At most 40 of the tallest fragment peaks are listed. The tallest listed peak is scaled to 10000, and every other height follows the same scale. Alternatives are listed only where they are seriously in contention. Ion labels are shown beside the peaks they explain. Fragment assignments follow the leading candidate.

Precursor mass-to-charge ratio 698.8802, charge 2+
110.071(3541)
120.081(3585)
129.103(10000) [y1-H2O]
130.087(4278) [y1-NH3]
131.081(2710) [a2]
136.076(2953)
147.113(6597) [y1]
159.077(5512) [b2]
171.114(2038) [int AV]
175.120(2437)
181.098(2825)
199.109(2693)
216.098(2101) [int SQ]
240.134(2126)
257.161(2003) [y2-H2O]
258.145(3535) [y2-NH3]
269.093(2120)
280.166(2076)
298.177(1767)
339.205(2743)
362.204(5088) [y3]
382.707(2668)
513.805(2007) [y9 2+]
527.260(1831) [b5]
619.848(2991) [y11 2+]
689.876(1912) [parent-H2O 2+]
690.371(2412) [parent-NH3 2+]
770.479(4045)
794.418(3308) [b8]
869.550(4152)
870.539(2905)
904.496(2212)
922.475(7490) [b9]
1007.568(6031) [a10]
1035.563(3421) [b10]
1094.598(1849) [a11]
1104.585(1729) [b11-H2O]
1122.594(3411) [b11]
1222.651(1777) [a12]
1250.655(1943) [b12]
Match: ASPDRPAVQISQK
Confidence: secure
Elemental formula: C59H101N19O20
Monoisotopic mass: 1395.7470 Da
Mass error: -0.8 ppm
Intensity explained: 66%
Cleavage: one end was not made by the enzyme
Order not shown by the fragments: A1-S2, P3-D4, P6-V8

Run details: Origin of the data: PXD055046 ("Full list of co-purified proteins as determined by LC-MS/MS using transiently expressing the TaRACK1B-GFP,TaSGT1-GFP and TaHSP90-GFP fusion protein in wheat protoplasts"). The material is from Triticum aestivum. Conditions of this sample: material: protoplasts; genotype: transient expression of TaSGT1-GFP; treatment: bait TaSGT1-GFP; time: 16 h after transfection; extract: immunoprecipitation eluate. The sample was digested using trypsin. Fragmentation was carried out by HCD.